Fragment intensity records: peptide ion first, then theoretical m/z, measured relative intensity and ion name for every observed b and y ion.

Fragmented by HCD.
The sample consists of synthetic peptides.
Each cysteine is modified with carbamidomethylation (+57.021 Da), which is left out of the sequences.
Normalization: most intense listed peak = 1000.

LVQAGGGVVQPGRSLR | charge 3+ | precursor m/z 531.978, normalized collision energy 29
[
  {175.119, 20} y(1)
  {213.160, 120} b(2)
  {341.218, 99} b(3)
  {343.209, 32} y(6)++
  {407.238, 33} y(7)++
  {412.255, 27} b(4)
  {456.772, 172} y(8)++
  {506.307, 46} y(9)++
  {526.298, 9} b(6)
  {534.817, 99} y(10)++
  {563.328, 117} y(11)++
  {583.320, 7} b(7)
  {591.839, 657} y(12)++
  {627.357, 765} y(13)++
  {682.388, 56} b(8)
  {685.410, 8} y(6)
  {691.387, 1000} y(14)++
  {740.921, 61} y(15)++
  {813.469, 6} y(7)
]

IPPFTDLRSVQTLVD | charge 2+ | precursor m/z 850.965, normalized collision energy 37
[
  {134.045, 14} y(1)
  {211.144, 357} b(2)
  {233.113, 226} y(2)
  {573.312, 287} y(10)++
  {678.370, 417} b(12)++
  {794.422, 388} y(14)++
  {917.505, 69} y(8)
  {1030.589, 716} y(9)
  {1126.625, 27} b(10)
  {1145.616, 300} y(10)
  {1246.664, 165} y(11)
  {1355.732, 107} b(12)
  {1393.732, 215} y(12)
  {1490.785, 1000} y(13)
]

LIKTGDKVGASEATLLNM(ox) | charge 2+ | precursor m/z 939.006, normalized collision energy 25
[
  {166.053, 356} y(1)
  {227.175, 97} b(2)
  {280.096, 1000} y(2)
  {355.270, 72} b(3)
  {393.180, 505} y(3)
  {456.318, 69} b(4)
  {506.264, 151} y(4)
  {607.312, 127} y(5)
  {628.366, 171} b(6)
  {635.854, 61} b(13)++
  {686.378, 251} b(14)++
  {742.920, 347} b(15)++
  {756.461, 60} b(7)
  {799.462, 453} b(16)++
  {825.922, 306} y(16)++
  {855.530, 156} b(8)
  {856.483, 708} b(17)++
  {894.424, 77} y(8)
  {912.551, 57} b(9)
  {983.588, 134} b(10)
  {1022.482, 80} y(10)
  {1070.620, 81} b(11)
  {1199.663, 97} b(12)
  {1249.646, 71} y(12)
  {1270.700, 152} b(13)
  {1371.748, 195} b(14)
  {1484.832, 311} b(15)
  {1597.916, 386} b(16)
]

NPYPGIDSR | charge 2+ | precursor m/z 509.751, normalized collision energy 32
[
  {175.119, 19} y(1)
  {212.103, 70} b(2)
  {262.151, 268} y(2)
  {322.672, 201} y(6)++
  {375.166, 168} b(3)
  {377.178, 24} y(3)
  {404.203, 28} y(7)++
  {452.730, 15} y(8)++
  {490.262, 16} y(4)
  {547.283, 106} y(5)
  {644.336, 1000} y(6)
  {807.400, 110} y(7)
  {904.452, 12} y(8)
]

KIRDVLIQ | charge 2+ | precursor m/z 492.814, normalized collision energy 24
[
  {147.076, 1000} y(1)
  {242.186, 6} b(2)
  {260.160, 346} y(2)
  {306.695, 6} b(5)++
  {363.237, 172} b(6)++
  {373.245, 22} y(3)
  {398.287, 19} b(3)
  {419.779, 818} b(7)++
  {472.313, 31} y(4)
  {513.314, 68} b(4)
  {612.383, 57} b(5)
  {725.467, 443} b(6)
  {743.441, 43} y(6)
  {838.551, 931} b(7)
  {856.525, 52} y(7)
]

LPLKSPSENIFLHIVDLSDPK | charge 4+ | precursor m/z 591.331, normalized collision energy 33
[
  {147.113, 114} y(1)
  {211.144, 125} b(2)
  {244.166, 1000} y(2)
  {324.228, 20} b(3)
  {483.766, 38} b(9)++
  {512.277, 30} y(9)++
  {540.308, 22} b(10)++
  {559.309, 49} y(5)
  {642.353, 55} y(11)++
  {674.336, 49} y(6)
  {680.365, 57} y(18)+++
  {698.895, 29} y(12)++
  {738.914, 67} b(13)++
  {739.404, 59} b(20)+++
  {750.411, 59} y(20)+++
  {755.917, 47} y(13)++
  {773.404, 97} y(7)
  {886.488, 45} y(8)
  {902.504, 50} b(16)++
  {912.481, 52} y(16)++
  {955.997, 41} y(17)++
  {966.525, 39} b(9)
  {1023.547, 32} y(9)
]

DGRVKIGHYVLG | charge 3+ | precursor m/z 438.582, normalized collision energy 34
[
  {173.056, 4} b(2)
  {189.123, 234} y(2)
  {329.157, 46} b(3)
  {335.206, 9} b(6)++
  {428.225, 29} b(4)
  {432.246, 1000} b(8)++
  {513.778, 936} b(9)++
  {556.320, 63} b(5)
  {563.312, 422} b(10)++
  {619.854, 10} b(11)++
  {669.404, 16} b(6)
  {726.426, 23} b(7)
  {863.485, 16} b(8)
]

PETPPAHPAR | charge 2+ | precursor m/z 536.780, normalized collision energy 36
[
  {175.119, 172} y(1)
  {227.103, 806} b(2)
  {324.682, 170} y(6)++
  {328.150, 116} b(3)
  {343.209, 160} y(3)
  {373.209, 879} y(7)++
  {551.305, 144} y(5)
  {648.358, 583} y(6)
  {745.410, 1000} y(7)
  {846.458, 392} y(8)
]